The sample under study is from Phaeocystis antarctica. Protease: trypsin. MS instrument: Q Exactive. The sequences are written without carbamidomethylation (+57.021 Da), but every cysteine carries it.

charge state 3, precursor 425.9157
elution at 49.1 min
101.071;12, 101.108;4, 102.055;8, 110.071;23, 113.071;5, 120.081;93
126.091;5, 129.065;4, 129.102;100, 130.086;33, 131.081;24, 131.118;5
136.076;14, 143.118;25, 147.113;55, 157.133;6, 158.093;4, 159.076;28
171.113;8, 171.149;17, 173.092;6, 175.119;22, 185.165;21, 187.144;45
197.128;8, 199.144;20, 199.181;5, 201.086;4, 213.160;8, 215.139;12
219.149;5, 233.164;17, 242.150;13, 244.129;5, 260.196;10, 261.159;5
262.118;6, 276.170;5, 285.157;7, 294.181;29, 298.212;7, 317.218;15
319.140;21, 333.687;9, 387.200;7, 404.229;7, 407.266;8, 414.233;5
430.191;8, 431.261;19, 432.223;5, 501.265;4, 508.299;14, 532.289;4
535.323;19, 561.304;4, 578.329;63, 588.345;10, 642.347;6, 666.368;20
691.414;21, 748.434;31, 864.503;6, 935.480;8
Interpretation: IVKDEGVGAIFK
Est. probability: 99%
PTMs: none | Chemical formula: C59H98N14O17 | Calculated mass: 1274.7234 Da | Mass error: +1.4 ppm | Explained intensity: 43% | Cleavages seen: 8 of 11 | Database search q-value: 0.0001 | Source protein: ADP/ATP translocase (PANT1444_LOCUS9932, A0A7S0HHP4) | Protein positions: 311-322 | Protein's organism: Phaeocystis antarctica
Peak assignments:
101.108,immonium K
102.055,immonium E
120.081,immonium F
129.102,y(1)-H2O
130.086,y(1)-NH3
147.113,y(1)
185.165,a(2)
213.160,b(2)
242.150,internal GAI
276.170,y(2)-H2O
285.157,internal GVGA
294.181,y(2)
407.266,y(3)
430.191,internal KDEG
532.289,y(10)^2+
535.323,y(5)
642.347,b(6)
691.414,y(7)
935.480,y(9)